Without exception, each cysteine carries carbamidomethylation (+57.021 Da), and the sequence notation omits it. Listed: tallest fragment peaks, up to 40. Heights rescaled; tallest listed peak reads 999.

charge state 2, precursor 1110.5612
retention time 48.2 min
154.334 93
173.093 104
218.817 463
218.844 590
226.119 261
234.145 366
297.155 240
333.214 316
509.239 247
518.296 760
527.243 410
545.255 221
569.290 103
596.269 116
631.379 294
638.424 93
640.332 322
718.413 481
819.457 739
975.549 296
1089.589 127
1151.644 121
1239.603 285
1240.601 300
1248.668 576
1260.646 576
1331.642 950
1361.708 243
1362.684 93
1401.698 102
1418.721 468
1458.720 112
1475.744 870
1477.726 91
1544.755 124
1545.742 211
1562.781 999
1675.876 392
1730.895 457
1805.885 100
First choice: AATATELSGGTGNNGVTSLGQVSK
Confidence: 99%
Mods: none | Calculated monoisotopic mass: 2219.1030 Da | Intensity explained: 66% | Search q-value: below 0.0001 | Order taken from the database: A1-E6, G12-N13, G15-V16, G20-Q21, S23-K24
Assignments:
mz,ion
173.093,int(AT)
226.119,b3-18
234.145,y2
297.155,b4-18
333.214,y3
518.296,y5
527.243,b6-18
545.255,b6
631.379,y6
640.332,b7-18
718.413,y7
819.457,y8
975.549,y10
1089.589,y11
1260.646,y13
1361.708,y14
1401.698,y15-17
1418.721,y15
1458.720,y16-17
1475.744,y16
1544.755,y17-18
1545.742,y17-17
1562.781,y17
1675.876,y18

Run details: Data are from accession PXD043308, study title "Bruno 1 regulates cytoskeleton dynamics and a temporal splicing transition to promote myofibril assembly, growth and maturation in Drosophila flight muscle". The material is from Drosophila melanogaster. Experimental condition: material: flight muscle. Enzyme: trypsin. Acquisition details: instrument Q Exactive HF, fragmentation HCD.